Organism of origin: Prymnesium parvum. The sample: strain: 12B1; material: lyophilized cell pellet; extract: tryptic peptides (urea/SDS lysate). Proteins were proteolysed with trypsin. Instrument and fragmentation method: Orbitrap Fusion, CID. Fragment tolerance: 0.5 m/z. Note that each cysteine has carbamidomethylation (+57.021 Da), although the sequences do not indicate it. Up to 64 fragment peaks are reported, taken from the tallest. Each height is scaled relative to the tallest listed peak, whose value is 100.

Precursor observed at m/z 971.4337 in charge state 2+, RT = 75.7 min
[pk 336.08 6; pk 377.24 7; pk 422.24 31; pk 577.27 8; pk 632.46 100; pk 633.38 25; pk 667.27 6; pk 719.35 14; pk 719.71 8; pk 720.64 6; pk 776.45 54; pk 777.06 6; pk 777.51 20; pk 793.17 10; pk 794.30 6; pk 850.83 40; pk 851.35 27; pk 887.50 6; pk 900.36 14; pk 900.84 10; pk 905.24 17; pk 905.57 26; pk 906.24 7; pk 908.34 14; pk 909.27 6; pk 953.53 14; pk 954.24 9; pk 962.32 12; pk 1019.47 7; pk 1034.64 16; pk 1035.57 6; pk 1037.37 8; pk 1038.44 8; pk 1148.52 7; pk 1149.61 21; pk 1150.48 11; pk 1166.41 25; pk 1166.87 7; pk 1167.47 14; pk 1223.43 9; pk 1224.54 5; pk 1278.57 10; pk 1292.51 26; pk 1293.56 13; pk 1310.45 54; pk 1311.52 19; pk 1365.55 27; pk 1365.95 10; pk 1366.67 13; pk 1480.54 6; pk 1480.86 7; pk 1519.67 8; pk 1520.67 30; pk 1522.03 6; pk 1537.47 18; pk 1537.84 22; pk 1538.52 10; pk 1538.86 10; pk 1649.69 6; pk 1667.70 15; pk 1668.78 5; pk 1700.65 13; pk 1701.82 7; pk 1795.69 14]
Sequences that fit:
1. AAVYGDSEDEEGSPLFQK, probability 99%
Formula: C84H124N20O33
Calculated monoisotopic mass: 1940.8640 Da
Measured neutral mass: 1940.853 Da
Order not fixed by the main ion series: P14-L15
Explained peaks:
y3	422.24
y5	632.46
y6	719.35
y7	776.45
y8	905.57
y9	1034.64
y10	1149.61
y11	1278.57
y12	1365.55
y13	1480.86
y14	1537.84
y15	1700.65
y15²⁺	850.83
y16²⁺	900.36
b6	577.27
b8	793.17
b9	908.34
b10	1037.37
b11	1166.41
b12	1223.43
b13	1310.45
b15	1520.67
b16	1667.70
b17	1795.69
y8-H2O	887.50
y14-H2O	1519.67
b10-H2O	1019.47
b11-H2O	1148.52
b13-H2O	1292.51
b16-H2O	1649.69
a4	377.24
precursor-H2O²⁺	962.32
y5+i	633.38
b9+i	909.27
y9+i	1035.57
y10+i	1150.48
b12+i	1224.54
b13-H2O+i	1293.56
b13+i	1311.52
b16+i	1668.78
y15+i	1701.82